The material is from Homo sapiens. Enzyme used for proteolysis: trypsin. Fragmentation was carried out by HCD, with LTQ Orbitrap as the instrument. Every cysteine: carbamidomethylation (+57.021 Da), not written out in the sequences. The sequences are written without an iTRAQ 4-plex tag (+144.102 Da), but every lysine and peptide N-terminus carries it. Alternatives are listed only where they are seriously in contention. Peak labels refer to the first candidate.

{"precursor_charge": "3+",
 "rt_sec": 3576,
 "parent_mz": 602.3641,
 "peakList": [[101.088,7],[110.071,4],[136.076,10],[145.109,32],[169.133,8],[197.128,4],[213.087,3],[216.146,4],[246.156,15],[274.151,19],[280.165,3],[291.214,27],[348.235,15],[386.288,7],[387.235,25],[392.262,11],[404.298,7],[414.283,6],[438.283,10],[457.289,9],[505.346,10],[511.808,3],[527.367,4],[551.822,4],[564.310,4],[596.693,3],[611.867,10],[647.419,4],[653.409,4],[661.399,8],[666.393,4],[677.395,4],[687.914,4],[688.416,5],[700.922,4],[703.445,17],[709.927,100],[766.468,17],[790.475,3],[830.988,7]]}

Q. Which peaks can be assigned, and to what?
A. 291.21 y1 +K, 392.26 y2 +T, 505.35 y3 +L, 703.45 y5 +PT, 511.81 y7++ +YR, 611.87 y9++ +TV, 661.40 y10++ +V, 709.93 y11++ +P, 766.47 y12++ +I, 274.15 b1 +E, 387.24 b2 +I, 551.82 b8++, 700.92 y11-H2O++, 666.39 b5-H2O, 246.16 a1, 596.69 prec-NH3+++, 169.13 int. PV-CO, 197.13 int. PV, 136.08 immonium Y, 145.11 intact tag

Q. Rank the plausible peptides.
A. EIPVTVYRPTLTK
Est. probability: 99%

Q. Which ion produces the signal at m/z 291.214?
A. m/z 291.214 is labelled y1, which refers to the last residue (K), charge 1+.

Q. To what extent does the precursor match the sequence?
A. The deviation from the calculated m/z of 602.3640 is +0.1 ppm.

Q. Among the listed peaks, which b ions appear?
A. b1, b2 and b8.

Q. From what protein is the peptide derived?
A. Isoform 3 of Periostin (POSTN, Q15063-3), residues 663 to 675.